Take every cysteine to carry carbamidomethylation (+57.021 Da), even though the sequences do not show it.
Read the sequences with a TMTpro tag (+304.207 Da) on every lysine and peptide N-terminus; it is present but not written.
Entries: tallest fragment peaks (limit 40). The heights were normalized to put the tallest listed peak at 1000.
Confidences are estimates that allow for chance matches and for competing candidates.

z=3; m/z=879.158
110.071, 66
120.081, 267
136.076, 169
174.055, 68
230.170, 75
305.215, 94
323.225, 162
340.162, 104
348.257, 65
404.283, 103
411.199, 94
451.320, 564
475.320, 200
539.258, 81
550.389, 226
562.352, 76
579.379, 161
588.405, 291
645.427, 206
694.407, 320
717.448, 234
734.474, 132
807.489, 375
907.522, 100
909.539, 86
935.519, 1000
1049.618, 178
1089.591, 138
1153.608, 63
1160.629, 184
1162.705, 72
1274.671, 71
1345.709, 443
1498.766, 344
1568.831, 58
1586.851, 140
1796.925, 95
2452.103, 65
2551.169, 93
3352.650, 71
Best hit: VAIEW[+31.9898]PGANAQLLEIDQK, 90%
Modifications: dioxidation on W5
Calculated monoisotopic mass: 2634.4514 Da
Share of listed intensity explained: 69%
Protein's organism: Rattus norvegicus
Observed mass: 2634.452 Da
Fragment matches:
- 305.215: tag ion
- 340.162: int PGAN
- 404.283: b1
- 411.199: int PGANA
- 451.320: y1
- 475.320: b2
- 539.258: int PGANAQ
- 562.352: y2-NH3
- 579.379: y2
- 588.405: b3
- 694.407: y3
- 717.448: b4
- 807.489: y4
- 907.522: a5
- 935.519: b5
- 1049.618: y6
- 1089.591: b7
- 1160.629: b8
- 1162.705: y7
- 1274.671: b9
- 1345.709: b10
- 1568.831: b12-H2O
- 1586.851: b12

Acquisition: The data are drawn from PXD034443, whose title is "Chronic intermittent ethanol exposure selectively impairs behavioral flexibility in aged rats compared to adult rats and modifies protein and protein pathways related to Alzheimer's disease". Sample source (organism): Rattus norvegicus. Recorded for this sample: material: hippocampus; time: aged (70 weeks old at start); tmt mix: ethanol gavage and water gavage rats; fraction: 6. Digestion of the proteins employed trypsin. Spectrometer: Q Exactive HF.